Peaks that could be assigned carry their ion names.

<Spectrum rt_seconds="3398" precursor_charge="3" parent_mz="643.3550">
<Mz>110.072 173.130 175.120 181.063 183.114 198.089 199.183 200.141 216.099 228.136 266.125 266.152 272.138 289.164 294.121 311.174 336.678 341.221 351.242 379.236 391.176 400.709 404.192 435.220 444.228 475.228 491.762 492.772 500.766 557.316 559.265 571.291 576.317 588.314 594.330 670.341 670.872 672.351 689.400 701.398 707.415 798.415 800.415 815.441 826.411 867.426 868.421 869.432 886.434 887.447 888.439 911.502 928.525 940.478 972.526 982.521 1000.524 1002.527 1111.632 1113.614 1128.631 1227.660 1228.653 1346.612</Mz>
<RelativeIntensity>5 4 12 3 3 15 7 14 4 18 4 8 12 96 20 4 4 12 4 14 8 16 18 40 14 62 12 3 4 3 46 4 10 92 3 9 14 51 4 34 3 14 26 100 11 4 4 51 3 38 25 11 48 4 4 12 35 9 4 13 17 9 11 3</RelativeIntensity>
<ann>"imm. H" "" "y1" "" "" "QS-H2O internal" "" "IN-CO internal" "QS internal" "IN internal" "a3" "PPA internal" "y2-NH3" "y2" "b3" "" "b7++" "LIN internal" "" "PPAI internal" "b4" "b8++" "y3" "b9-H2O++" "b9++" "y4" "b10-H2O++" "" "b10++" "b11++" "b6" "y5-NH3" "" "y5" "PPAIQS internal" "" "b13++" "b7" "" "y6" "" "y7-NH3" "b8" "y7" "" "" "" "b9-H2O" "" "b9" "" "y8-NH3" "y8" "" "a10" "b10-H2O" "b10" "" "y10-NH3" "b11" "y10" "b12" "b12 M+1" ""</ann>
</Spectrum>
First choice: [+42.0106]-GGHPPAIQSLINLLADNR, probability 0.99
Chemical formula: C84H138N26O26 | Share of listed intensity explained: 90% | Species: Homo sapiens | Neutral mass: 1927.043 Da | Order not fixed by the main ion series: G1-H3, P5-A6

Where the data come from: The biological source of the sample is Homo sapiens. Digested with trypsin. Spectra were acquired by HCD fragmentation.